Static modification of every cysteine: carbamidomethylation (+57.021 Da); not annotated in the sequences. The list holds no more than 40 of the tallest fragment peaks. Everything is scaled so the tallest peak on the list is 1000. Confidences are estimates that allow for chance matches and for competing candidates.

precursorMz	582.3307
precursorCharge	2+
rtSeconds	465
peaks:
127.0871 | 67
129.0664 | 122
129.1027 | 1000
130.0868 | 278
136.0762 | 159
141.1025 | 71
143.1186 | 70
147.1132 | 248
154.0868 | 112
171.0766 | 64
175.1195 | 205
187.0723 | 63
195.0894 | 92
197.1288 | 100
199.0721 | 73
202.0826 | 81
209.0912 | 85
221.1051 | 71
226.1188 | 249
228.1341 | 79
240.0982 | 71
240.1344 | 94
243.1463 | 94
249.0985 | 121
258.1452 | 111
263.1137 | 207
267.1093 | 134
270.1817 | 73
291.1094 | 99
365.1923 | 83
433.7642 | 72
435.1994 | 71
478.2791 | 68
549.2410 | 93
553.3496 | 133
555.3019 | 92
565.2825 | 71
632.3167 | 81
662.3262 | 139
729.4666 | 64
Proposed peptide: RDYGGINKLK (prob. 90%)
PTMs: none | Formula: C51H86N16O15 | Mass error: +0.9 ppm | Intensity explained: 39% | Bonds covered: 4 of 9 | Source protein: Probable maltase-glucoamylase 2 (MGAM2, Q2M2H8) | Precursor neutral mass: 1162.647 Da
Assigned peaks: y1-H2O 129.1027, y1-NH3 130.0868, Imm-Y 136.0762, y1 147.1132, b3 435.1994, b5 549.2410, b6 662.3262, y7 729.4666

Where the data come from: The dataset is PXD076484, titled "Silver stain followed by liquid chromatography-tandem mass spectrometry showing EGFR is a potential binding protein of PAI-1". The specimen is from Homo sapiens. Recorded for this sample: strain: Panc-1; material: pancreatic ductal adenocarcinoma cells; treatment: pull-down with bait Flag-PAI-1; extract: anti-Flag immunoprecipitate. Proteins were proteolysed with trypsin. How were the spectra acquired? On Q Exactive Plus, using HCD.